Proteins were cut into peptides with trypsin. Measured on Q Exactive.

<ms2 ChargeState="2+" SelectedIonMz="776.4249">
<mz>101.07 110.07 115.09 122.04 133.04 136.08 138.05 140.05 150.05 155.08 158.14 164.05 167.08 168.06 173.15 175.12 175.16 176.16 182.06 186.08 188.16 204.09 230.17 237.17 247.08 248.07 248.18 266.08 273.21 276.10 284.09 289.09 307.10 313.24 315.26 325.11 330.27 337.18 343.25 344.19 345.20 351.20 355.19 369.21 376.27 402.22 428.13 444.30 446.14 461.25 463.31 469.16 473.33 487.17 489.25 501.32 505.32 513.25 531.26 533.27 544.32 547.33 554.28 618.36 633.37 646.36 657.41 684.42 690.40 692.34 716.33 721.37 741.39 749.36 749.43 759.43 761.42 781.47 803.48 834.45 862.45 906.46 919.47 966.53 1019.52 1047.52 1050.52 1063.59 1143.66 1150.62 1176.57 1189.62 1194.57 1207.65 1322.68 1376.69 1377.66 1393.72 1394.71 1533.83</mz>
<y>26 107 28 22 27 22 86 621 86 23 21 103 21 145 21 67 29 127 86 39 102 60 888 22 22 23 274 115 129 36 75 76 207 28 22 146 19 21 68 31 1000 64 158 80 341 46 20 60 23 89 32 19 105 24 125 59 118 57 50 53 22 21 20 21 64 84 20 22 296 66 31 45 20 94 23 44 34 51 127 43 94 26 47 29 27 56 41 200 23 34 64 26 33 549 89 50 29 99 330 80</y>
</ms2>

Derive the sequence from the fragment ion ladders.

The neutral mass of the precursor (m/z 776.4249, 2+) is 1550.835 Da.

The y-ion series, read from the C-terminus, with a start of 19.018 (water plus a proton):
y1 376.27: +357.25 = K(+229.16)
y2 505.32: +129.05 = E
y3 633.37: +128.05 = Q
y4 690.40: +57.03 = G
y5 803.48: +113.08 = L/I
y6 966.53: +163.05 = Y
y7 1063.59: +97.06 = P
y8 1150.62: +87.03 = S
y9 1207.65: +57.03 = G
Gap from the last y ion to MH+: 344.19 = a mass that would fit D, after taking off the terminal +229.16

Start at 1.007 (a proton) and follow the b series from the N-terminus:
b1 345.20: +344.19 = a mass that would fit D, after taking off the terminal +229.16
b2 402.22: +57.02 = G
b3 489.25: +87.03 = S
b5 749.36: +260.11 = possibly L/I + M(+15.99), or P + Y
b6 862.45: +113.09 = L/I
b7 919.47: +57.02 = G
b8 1047.52: +128.05 = Q
b9 1176.57: +129.05 = E
Remainder from the last b ion to MH+ minus water: 357.26 = K(+229.16)

Together the steps give [344.19 Da]GSPYLGQEK[+229.1629], with each open stretch written as its mass. L stands for leucine or isoleucine, which have the same mass.

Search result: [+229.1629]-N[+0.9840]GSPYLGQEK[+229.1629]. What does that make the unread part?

344.19 Da is [+229.1629]-N[+0.9840], whose residues add up to 344.190.
The whole peptide comes to 1550.835 Da, against 1550.835 measured.

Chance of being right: 0.99
Assignments:
- b1+, 345.20
- tag ion, 230.17
- y9+, 1207.65
- y1+, 376.27
- y4+, 690.40
- y7+, 1063.59
- y5+, 803.48
- b3+, 489.25
- y2+, 505.32
- b5+, 749.36
- b6+, 862.45
- a3+, 461.25
- y3+, 633.37
- b9+, 1176.57
- b8+, 1047.52
- b7+, 919.47
- b2+, 402.22
- a5+, 721.37
- a6+, 834.45
- y8+, 1150.62
- y6+, 966.53
- immonium Q, 101.07
- immonium Y, 136.08